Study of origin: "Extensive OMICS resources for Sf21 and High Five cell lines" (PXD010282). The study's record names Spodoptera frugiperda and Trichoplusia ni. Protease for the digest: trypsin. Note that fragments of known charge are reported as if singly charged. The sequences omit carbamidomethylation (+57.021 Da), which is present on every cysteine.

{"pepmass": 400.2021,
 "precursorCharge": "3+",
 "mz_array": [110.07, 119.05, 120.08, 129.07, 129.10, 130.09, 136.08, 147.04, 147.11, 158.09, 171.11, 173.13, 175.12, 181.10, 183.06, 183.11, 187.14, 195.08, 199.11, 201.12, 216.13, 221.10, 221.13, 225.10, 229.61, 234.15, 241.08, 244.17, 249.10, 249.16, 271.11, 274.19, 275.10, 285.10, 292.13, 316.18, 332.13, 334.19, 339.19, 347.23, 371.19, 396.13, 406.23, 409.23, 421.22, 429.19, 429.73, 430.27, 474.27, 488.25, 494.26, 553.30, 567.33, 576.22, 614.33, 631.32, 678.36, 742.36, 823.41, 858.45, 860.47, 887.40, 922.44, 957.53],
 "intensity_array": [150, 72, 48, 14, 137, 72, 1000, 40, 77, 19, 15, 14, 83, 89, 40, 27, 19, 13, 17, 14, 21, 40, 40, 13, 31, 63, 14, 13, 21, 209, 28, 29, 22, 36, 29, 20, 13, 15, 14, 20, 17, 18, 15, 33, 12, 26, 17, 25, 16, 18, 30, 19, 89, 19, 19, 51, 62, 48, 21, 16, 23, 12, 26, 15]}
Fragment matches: immonium Y (136.08), a2+ (249.16), immonium H (110.07), y1-H2O+ (129.10), y5-CH4SO+ (567.33), y1+ (147.11), y1-NH3+ (130.09), y2+ (234.15), y5+ (631.32), y6-NH3+ (742.36), int HM(ox) (285.10), y4+ (494.26), int YQ (292.13), int IS-H2O (183.11), y7+ (922.44), int YQH (429.19), y2-H2O+ (216.13), y3+ (347.23), int YQHM(ox) (576.22), y6-H2O++ (371.19), y7-CH4SO+ (858.45), int IS-CO (173.13), int IS (201.12)
Rank 1: YIYQHM(ox)ISK
Probability: 99%
Chemical formula: C55H83N13O15S
Theoretical neutral mass: 1197.5852 Da
Cleavages seen: 6 of 8
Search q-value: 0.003
Cleavage: one end was not made by the enzyme